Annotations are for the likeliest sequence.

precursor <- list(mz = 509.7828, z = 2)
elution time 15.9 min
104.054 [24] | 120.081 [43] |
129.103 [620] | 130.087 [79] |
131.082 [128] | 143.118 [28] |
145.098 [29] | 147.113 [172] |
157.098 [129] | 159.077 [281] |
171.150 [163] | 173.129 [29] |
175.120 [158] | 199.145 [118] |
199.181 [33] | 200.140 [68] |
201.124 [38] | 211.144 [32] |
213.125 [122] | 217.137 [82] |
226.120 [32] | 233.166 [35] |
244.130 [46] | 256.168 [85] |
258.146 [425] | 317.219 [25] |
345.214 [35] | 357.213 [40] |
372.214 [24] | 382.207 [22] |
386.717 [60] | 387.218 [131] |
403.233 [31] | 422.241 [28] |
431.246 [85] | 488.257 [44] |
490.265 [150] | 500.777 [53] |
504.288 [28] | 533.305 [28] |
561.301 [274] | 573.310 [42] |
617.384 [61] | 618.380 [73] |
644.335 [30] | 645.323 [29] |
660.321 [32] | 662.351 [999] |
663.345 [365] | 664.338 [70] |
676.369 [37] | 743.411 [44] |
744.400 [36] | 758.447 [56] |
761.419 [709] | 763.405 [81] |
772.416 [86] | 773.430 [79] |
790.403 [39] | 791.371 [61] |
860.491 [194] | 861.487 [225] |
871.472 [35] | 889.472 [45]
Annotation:
175.120: y1
403.233: y3
490.265: y4
561.301: y5
662.351: y6
761.419: y7
860.491: y8
159.077: b2
258.146: b3
357.213: b4
644.335: y6-H2O
645.323: y6-NH3
743.411: y7-H2O
744.400: y7-NH3
131.082: a2
500.777: prec-H2O++
171.150: internal VV-CO
173.129: internal VT-CO
199.145: internal VV
201.124: internal VT
Candidate sequences:
* SAVVTASIDR | 99%
Molecular formula: C42H75N13O16 | Theoretical neutral mass: 1017.5455 Da | Precursor mass error: +5.5 ppm | Backbone bonds with an ion: 7 of 9 | From protein: Acyl-CoA thioesterase (C3Y92_01805, A0A4V0YQE7) | Position in protein: 59-68 | Neutral mass: 1017.551 Da

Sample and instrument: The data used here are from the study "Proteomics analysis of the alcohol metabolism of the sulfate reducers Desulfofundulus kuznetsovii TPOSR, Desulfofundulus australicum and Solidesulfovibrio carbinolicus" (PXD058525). Sample conditions: material: cells; genotype: wild type; treatment: electron donor: methanol; dose: 20 mM; medium: sulfate basal medium with cobalt and vitamin B12; time: mid-exponential phase. Enzyme: trypsin. Which instrument and fragmentation? Orbitrap Exploris 480 and HCD.